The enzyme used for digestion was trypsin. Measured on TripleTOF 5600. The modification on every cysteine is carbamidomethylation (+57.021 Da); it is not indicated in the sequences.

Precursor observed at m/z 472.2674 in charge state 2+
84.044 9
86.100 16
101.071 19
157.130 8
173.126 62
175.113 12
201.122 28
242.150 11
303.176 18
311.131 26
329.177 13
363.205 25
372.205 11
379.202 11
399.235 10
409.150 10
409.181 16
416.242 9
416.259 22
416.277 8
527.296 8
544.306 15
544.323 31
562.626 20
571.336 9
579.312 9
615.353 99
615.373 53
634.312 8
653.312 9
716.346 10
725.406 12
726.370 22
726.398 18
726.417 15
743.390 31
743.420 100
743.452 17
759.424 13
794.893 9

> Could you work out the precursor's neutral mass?
The calculation (m/z − 1.00728) × 2 returns 942.520 Da.

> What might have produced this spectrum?
SLQAQLQR (secure, 99%)

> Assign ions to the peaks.
743.42,y6
615.35,y5
173.13,a2
544.32,y4
201.12,b2
416.26,y3
101.07,imm(Q)
726.40,y6-NH3
303.18,y2
329.18,b3
242.15,LQ internal
372.21,y6^2+
399.24,y3-NH3
84.04,imm(Q-NH3)
527.30,y4-NH3

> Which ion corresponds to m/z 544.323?
The identity of the m/z 544.323 peak is y4: the last 4 residues (QLQR), charge 1+.